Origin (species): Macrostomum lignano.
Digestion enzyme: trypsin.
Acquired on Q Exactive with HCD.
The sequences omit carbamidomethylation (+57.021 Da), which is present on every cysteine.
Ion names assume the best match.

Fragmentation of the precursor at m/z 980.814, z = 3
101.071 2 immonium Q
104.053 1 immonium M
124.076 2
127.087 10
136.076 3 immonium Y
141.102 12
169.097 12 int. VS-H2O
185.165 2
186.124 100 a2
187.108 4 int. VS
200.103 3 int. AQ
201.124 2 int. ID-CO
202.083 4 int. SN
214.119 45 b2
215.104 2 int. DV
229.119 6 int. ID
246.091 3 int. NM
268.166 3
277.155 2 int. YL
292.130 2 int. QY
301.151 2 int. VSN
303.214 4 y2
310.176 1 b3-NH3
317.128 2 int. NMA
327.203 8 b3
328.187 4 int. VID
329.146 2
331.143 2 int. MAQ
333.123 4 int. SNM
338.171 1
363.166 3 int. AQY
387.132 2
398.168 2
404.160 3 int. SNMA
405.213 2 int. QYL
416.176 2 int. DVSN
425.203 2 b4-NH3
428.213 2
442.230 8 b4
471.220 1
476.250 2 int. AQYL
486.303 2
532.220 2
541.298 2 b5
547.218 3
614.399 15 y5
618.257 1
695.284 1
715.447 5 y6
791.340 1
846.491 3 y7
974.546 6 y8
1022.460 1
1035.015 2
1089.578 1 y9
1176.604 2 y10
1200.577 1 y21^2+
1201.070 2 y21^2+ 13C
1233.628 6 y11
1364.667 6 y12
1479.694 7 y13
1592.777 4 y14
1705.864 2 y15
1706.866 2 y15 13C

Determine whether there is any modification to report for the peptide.
The answer is no.

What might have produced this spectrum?
NVIDVSNMAQYLIDMGSDQMTPTIRK, probability 99%

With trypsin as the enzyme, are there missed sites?
1 missed, following R25.

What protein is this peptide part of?
VWFD domain-containing protein (A0A1I8H5S9), residues 613 to 638; the same sequence is also encoded elsewhere (other genes: 2).

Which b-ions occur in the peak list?
b2, b3, b4 and b5.

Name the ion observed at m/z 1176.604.
The signal at m/z 1176.604 is annotated y10: the last 10 residues (SDQMTPTIRK), charge 1+.